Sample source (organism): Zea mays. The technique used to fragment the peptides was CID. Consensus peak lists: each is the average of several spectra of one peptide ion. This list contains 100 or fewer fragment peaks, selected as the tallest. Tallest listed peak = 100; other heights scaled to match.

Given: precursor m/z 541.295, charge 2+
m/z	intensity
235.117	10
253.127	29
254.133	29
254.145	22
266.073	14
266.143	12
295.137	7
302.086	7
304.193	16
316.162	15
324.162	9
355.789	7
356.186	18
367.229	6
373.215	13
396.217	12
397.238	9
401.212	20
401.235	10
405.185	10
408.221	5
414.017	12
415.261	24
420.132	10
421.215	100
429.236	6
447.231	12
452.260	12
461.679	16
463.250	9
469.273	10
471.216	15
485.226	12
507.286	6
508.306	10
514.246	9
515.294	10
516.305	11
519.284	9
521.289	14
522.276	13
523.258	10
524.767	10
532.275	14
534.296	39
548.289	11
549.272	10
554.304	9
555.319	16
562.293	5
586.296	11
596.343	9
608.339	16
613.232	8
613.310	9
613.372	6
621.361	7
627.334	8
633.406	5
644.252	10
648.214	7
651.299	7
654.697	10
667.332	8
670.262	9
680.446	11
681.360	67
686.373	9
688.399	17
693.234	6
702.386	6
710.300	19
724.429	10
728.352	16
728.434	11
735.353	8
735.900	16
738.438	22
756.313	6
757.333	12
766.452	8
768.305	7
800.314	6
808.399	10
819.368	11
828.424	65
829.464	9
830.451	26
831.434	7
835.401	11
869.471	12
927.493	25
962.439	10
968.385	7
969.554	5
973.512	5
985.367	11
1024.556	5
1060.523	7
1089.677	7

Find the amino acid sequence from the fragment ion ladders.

A precursor at m/z 541.295 with charge 2+ means a neutral mass of 1080.575 Da.

For the y series, read from the C-terminus and start from water plus a proton (19.018):
y2 253.127: +234.109 = perhaps A + Y, or F + S, or H + P (order unknown)
y3 324.162: +71.035 = A
y4 421.215: +97.053 = P
y5 534.296: +113.081 = L/I
y6 681.360: +147.064 = F
y7 828.424: +147.064 = F
y8 927.493: +99.069 = V
y9 1024.556: +97.063 = P
Last y ion to whole peptide (MH+): 57.03 = G

b ions, from the N-terminus, starting at a proton (1.007):
b 254.145: +253.138 = perhaps P + R (order unknown)
b 401.212: +147.067 = F
b 548.289: +147.077 = F
b 829.464: +281.175 = a gap of unknown composition
MH+ less water exceeds the last b ion by 234.11, corresponding to perhaps A + Y, or F + S, or H + P (order unknown)

The steps fix GPVFFLPA[gap 234.109], where a mass stands for residues that they leave open. L = Leu or Ile.

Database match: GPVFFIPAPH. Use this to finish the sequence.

The gap of 234.109 is PH, calculated 234.112.
Its calculated mass is 1080.576 Da, and the precursor gives 1080.575.

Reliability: 99%
Matched peaks: y2-H2O at 235.12; y2 at 253.13; b3 at 254.15; internal-PAP at 266.14; y3 at 324.16; a4 at 373.22; b4 at 401.21; internal-FFI at 408.22; y4 at 421.22; internal-VFFI at 507.29; precursor-H2O²⁺ at 532.28; y5 at 534.30; b5 at 548.29; y6 at 681.36; y7 at 828.42; b8 at 829.46; y8 at 927.49; y9 at 1024.56